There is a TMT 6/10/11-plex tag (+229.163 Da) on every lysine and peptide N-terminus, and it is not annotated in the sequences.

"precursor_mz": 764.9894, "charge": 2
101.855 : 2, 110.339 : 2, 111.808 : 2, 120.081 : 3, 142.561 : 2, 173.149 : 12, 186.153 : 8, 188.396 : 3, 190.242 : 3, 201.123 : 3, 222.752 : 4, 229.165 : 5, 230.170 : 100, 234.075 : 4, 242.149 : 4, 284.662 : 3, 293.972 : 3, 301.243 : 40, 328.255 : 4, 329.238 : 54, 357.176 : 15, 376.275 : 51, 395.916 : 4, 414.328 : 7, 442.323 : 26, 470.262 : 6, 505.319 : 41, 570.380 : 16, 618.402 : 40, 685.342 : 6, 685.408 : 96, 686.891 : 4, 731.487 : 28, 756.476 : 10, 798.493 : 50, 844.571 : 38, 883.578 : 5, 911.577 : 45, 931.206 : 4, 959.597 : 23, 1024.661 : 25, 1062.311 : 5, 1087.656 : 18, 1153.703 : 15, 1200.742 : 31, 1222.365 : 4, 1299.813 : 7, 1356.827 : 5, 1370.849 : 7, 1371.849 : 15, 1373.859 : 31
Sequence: VLQDLLLEK 99%
Modified residues: only the fixed ones | Monoisotopic mass: 1527.9642 Da | Mass error: +0.0 ppm | Explained intensity: 83% | Cleavages seen: 8 of 8 | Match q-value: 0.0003 | Order taken from the database: none
Peak identities: 230.170 cleaved tag | 242.149 LQ internal | 301.243 a(1) | 329.238 b(1) | 357.176 LQD internal | 376.275 y(1) | 414.328 a(2) | 442.323 b(2) | 470.262 LQDL internal | 505.319 y(2) | 570.380 b(3) | 618.402 y(3) | 685.408 b(4) | 731.487 y(4) | 756.476 precursor-NH3^2 | 798.493 b(5) | 844.571 y(5) | 883.578 a(6) | 911.577 b(6) | 959.597 y(6) | 1024.661 b(7) | 1087.656 y(7) | 1153.703 b(8) | 1200.742 y(8)

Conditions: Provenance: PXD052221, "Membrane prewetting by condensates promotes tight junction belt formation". The sample was prepared from Canis lupus familiaris. Experimental condition: strain: MDCK-II. Enzyme used for proteolysis: trypsin. MS instrument: Orbitrap Fusion Lumos.